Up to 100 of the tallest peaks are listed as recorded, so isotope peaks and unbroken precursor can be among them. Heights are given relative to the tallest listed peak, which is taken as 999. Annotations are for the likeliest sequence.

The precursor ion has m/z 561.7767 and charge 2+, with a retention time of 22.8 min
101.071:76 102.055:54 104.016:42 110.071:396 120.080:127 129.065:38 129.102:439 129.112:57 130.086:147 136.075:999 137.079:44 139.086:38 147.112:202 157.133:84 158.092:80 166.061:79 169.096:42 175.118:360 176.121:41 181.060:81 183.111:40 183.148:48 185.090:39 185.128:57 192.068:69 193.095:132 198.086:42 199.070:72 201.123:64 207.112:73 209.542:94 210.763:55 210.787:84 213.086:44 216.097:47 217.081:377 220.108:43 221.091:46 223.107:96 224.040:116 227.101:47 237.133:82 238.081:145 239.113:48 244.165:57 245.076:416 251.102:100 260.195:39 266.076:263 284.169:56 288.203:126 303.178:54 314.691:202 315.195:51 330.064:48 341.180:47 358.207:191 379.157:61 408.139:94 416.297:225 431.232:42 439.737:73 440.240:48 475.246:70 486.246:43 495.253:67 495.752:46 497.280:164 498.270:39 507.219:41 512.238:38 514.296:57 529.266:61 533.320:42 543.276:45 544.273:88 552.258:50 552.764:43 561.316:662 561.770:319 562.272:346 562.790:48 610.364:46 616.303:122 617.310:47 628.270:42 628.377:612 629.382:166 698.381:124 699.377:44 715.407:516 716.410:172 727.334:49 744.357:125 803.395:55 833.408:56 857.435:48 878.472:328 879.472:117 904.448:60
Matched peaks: 102.06 immonium E; 129.11 immonium R; 136.08 immonium Y; 137.08 immonium Y isotope; 158.09 y1-NH3; 175.12 y1; 176.12 y1 isotope; 185.09 internal-SP; 213.09 internal-PD; 217.08 a2; 223.11 internal-YS-CO; 245.08 b2; 251.10 internal-YS; 288.20 y2; 314.69 y5++; 315.20 y5++ isotope; 341.18 internal-PDK; 358.21 y6++; 408.14 b3; 416.30 y3; 439.74 y7++; 440.24 y7++ isotope; 495.25 y8-H2O++; 495.75 y8-H2O++ isotope; 514.30 y4-NH3; 561.77 precursor++; 562.27 precursor++ isotope; 610.36 y5-H2O; 628.38 y5; 629.38 y5 isotope; 698.38 y6-NH3; 715.41 y6; 716.41 y6 isotope; 878.47 y7; 879.47 y7 isotope
Candidate: DEYSPDKLR 99%
Modifications: none
Elemental formula: C48H75N13O18
Calculated mass: 1121.5353 Da
Precursor error: +3.2 ppm
Bonds covered: 6 of 8
Residues the ladder does not order: D1-E2, P5-D6

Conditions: The peptides come from proteins digested with trypsin. The spectra were recorded on Q Exactive HF.